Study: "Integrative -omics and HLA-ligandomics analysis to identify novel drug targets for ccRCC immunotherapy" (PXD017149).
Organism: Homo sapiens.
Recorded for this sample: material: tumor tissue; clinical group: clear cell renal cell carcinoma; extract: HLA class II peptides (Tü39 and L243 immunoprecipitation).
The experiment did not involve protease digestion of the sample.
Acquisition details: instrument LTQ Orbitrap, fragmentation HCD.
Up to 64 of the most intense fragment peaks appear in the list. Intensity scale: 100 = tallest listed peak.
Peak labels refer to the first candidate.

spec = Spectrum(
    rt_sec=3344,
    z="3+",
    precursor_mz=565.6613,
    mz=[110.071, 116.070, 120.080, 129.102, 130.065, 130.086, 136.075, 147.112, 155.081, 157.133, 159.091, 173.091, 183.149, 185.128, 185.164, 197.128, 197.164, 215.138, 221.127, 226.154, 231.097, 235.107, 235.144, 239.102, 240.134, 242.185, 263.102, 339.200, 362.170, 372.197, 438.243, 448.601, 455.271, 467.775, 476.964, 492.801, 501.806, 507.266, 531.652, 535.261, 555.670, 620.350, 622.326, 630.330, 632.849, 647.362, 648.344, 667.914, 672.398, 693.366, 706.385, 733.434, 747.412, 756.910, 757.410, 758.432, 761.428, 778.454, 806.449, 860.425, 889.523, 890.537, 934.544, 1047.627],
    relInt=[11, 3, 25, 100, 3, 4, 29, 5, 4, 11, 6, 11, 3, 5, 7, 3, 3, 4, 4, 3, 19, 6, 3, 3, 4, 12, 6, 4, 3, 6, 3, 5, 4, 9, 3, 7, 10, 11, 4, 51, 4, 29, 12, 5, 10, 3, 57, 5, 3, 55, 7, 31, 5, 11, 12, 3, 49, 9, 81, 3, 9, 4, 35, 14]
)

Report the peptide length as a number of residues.
Residue count: 15.

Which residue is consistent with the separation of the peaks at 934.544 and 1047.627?
It works out to 113.083, which fits leucine or isoleucine (L/I) (residue mass 113.084).

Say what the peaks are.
{"y2 +YG": 239.102, "y5 +NRL": 622.326, "y6 +A": 693.366, "y7 +L": 806.449, "y8 +K": 934.544, "y8²⁺": 467.775, "y9 +L": 1047.627, "b4": 372.197, "b5 +Y": 535.261, "b6 +I": 648.344, "b7 +L": 761.428, "b8 +K": 889.523, "b9²⁺ +L": 501.806, "b12²⁺ +ANR": 672.398, "b6-H2O": 630.330, "b9-H2O²⁺": 492.801, "a5": 507.266, "a6": 620.350, "a7": 733.434, "internal-LA-CO": 157.133, "internal-LA": 185.128, "internal-LK": 242.185, "internal-LANR": 455.271, "imm(Y)": 136.075}

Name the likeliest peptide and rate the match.
* RGASYILKLANRLYG - 0.99

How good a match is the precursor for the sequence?
Theoretical m/z 565.6615; mass error -0.4 ppm.